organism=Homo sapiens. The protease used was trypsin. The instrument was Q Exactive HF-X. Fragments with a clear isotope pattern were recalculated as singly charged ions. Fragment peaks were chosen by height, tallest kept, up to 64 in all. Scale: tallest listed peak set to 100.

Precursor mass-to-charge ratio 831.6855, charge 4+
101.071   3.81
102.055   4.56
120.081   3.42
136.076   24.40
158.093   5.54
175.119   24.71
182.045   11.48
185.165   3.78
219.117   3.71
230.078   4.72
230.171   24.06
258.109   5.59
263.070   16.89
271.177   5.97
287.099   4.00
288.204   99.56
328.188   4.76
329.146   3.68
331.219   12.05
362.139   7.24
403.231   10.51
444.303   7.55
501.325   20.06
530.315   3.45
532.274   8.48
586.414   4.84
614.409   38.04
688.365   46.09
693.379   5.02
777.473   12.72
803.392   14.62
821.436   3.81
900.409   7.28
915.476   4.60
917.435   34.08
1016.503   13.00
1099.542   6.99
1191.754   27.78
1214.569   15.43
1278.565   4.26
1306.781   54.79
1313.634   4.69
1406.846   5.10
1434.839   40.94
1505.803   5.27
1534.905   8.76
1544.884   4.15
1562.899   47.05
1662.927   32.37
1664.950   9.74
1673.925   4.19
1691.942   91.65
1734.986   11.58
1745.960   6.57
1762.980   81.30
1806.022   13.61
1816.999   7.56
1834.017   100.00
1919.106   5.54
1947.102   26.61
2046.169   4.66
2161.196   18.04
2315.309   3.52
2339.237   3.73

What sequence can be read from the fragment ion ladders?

A precursor at m/z 831.6855 with charge 4+ means a neutral mass of 3322.713 Da.

y ladder (C-terminus first), start = water + proton (19.018):
y1 175.119: +156.101 = R
y2 288.204: +113.085 = L/I
y3 403.231: +115.027 = D
y4 532.274: +129.043 = E
y? 688.365: +156.091 = a gap, perhaps R, or G + V
y? 803.392: +115.027 = D
y? 917.435: +114.043 = N
y? 1016.503: +99.068 = V
y? 1278.565: +262.062 = a gap, perhaps D + M(+15.99), or M + M
From: last y ion; to: whole peptide (MH+); difference: 2045.16 = an unresolved gap

Stepping through the b ions from the N-terminus, beginning from a proton (1.007):
b1 331.219: +330.212 = T with the terminal +229.16
b2 444.303: +113.084 = L/I
b3 501.325: +57.022 = G
b4 614.409: +113.084 = L/I
b5 777.473: +163.064 = Y
b7 1191.754: +414.281 = a gap, perhaps G + K(+229.16)
b8 1306.781: +115.027 = D
b9 1434.839: +128.058 = Q
b10 1562.899: +128.060 = Q
b11 1691.942: +129.043 = E
b12 1762.980: +71.038 = A
b13 1834.017: +71.037 = A
b14 1947.102: +113.085 = L/I
b15 2046.169: +99.067 = V
b16 2161.196: +115.027 = D

Joining the ladders at b 2161.196 and y 1016.503: 147.03 = M(+15.99)

The steps fix [TMT6plex]-TLGLY[414.281]DQQEAALVDM[Oxidation]VND[156.091]EDLR, where a mass stands for residues that they leave open. Any L could be I.

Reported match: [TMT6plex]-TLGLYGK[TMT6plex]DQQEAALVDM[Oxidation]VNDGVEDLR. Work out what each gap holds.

414.281 = GK[TMT6plex] (calculated 414.279)
156.091 = GV (calculated 156.090)
The whole peptide comes to 3322.712 Da, against 3322.713 measured.

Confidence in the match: 99%
Peaks accounted for: 175.119 -> y1+, 288.204 -> y2+, 403.231 -> y3+, 532.274 -> y4+, 688.365 -> y6+, 803.392 -> y7+, 917.435 -> y8+, 1016.503 -> y9+, 1278.565 -> y11+, 331.219 -> b1+, 444.303 -> b2+, 501.325 -> b3+, 614.409 -> b4+, 777.473 -> b5+, 1191.754 -> b7+, 1306.781 -> b8+, 1434.839 -> b9+, 1562.899 -> b10+, 1691.942 -> b11+, 1762.980 -> b12+, 1834.017 -> b13+, 1947.102 -> b14+, 2046.169 -> b15+, 2161.196 -> b16+, 158.093 -> y1-NH3+, 271.177 -> y2-NH3+, 900.409 -> y8-NH3+, 1099.542 -> y10-CH4SO+, 1214.569 -> y11-CH4SO+, 1313.634 -> y12-CH4SO+, 1544.884 -> b10-H2O+, 1673.925 -> b11-H2O+, 1745.960 -> b12-NH3+, 1816.999 -> b13-NH3+, 586.414 -> a4+, 1406.846 -> a9+, 1534.905 -> a10+, 1734.986 -> a12+, 1806.022 -> a13+, 1919.106 -> a14+, 230.078 -> int. ND, 258.109 -> int. QE, 263.070 -> int. DM[Oxidation], 287.099 -> int. NDG, 328.188 -> int. LVD, 329.146 -> int. QEA, 362.139 -> int. VDM[Oxidation], 530.315 -> int. GK[TMT6plex]D, 693.379 -> int. YGK[TMT6plex]D, 101.071 -> immonium Q, 102.055 -> immonium E, 136.076 -> immonium Y, 230.171 -> tag ion